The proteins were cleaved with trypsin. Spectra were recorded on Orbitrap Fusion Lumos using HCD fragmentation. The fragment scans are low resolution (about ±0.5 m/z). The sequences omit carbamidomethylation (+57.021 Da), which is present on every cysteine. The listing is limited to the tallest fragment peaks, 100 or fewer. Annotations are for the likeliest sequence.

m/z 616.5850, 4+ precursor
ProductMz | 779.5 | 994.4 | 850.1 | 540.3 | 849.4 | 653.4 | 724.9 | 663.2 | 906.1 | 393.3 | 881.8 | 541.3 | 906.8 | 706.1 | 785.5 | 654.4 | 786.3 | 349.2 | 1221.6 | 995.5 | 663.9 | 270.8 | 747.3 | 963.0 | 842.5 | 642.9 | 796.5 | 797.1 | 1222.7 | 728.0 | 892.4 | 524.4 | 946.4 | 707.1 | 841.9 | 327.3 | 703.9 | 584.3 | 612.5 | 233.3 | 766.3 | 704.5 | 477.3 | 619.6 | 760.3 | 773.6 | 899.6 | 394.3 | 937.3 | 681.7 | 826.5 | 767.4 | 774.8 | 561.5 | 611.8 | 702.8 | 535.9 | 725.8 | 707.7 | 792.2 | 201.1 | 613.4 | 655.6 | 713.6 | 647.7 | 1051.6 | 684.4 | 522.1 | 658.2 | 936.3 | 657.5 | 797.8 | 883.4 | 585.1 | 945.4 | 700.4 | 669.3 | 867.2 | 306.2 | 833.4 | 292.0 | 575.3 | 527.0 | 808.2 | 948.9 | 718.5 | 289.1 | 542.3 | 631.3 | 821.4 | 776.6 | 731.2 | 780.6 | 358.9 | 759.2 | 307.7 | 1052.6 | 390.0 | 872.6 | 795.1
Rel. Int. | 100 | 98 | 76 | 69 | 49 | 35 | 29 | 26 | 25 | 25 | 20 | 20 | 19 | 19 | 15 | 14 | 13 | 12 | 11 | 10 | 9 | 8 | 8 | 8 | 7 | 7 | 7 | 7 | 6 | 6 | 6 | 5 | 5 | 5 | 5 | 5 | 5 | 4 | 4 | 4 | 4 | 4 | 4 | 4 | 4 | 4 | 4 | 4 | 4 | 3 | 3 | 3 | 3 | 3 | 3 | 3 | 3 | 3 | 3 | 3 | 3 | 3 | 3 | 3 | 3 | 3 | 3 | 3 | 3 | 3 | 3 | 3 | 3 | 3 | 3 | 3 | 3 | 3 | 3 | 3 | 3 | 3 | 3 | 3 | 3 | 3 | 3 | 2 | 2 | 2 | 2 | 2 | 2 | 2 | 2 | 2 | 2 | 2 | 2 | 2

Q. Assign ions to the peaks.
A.
  306.2 y(2) +MR
  393.3 y(3) +S
  540.3 y(4) +F
  270.8 y(4)++
  653.4 y(5) +L
  1051.6 y(9)
  796.5 y(14)++
  881.8 y(16)++ +GL
  994.4 y(18)++ +PQ
  663.2 y(18)+++
  706.1 y(19)+++ +K
  724.9 y(20)+++ +G
  779.5 y(21)+++ +Y
  349.2 b(4)
  477.3 b(5) +K
  849.4 b(17)++
  906.1 b(18)++ +I
  684.4 b(7)-H2O
  394.3 y(3) 13C
  541.3 y(4) 13C
  654.4 y(5) 13C
  1052.6 y(9) 13C

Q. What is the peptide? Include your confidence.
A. GAYGKPQGLVARVDIGDILFSMR
Match probability: 99%

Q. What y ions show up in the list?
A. y2, y3, y4, y5, y9, y14, y16, y18, y19, y20 and y21.

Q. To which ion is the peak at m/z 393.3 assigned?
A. Assignment for m/z 393.3: y(3), i.e. the last 3 residues (SMR), charge 1+.

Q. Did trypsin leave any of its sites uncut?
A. The count is 1, after R12.